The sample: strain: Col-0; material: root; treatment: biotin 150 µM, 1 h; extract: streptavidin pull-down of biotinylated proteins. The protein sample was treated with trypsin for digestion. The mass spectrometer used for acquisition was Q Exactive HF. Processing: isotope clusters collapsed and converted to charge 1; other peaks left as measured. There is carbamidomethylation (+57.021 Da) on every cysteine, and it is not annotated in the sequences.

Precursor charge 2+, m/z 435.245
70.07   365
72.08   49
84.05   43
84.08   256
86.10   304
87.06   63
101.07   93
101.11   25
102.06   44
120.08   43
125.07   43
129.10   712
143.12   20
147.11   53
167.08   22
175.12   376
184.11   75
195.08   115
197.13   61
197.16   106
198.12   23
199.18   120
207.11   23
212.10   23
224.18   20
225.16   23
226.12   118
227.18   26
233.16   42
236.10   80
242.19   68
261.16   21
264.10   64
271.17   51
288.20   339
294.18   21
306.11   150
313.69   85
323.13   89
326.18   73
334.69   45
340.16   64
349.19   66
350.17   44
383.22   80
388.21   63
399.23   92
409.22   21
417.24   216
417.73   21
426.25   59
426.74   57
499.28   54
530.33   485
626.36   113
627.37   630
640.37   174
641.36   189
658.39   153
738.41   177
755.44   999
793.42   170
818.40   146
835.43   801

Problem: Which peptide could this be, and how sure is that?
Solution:
* NPQLELR	firm, 99%

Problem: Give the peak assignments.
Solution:
mz,ion
175.12,y1+
288.20,y2+
417.24,y3+
530.33,y4+
658.39,y5+
755.44,y6+
212.10,b2+
340.16,b3+
271.17,y2-NH3+
399.23,y3-H2O+
640.37,y5-H2O+
641.36,y5-NH3+
738.41,y6-NH3+
195.08,b2-NH3+
323.13,b3-NH3+
87.06,a1+
184.11,a2+
426.74,p-NH3++
198.12,internal PQ-CO
226.12,internal PQ
70.07,immonium P
84.05,immonium E-H2O
86.10,immonium L/I
101.07,immonium Q
102.06,immonium E

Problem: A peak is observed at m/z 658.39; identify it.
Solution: m/z: 658.39 | Ion: y5+ | Description: the last 5 residues (QLELR), charge 1+

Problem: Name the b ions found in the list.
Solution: b2 and b3.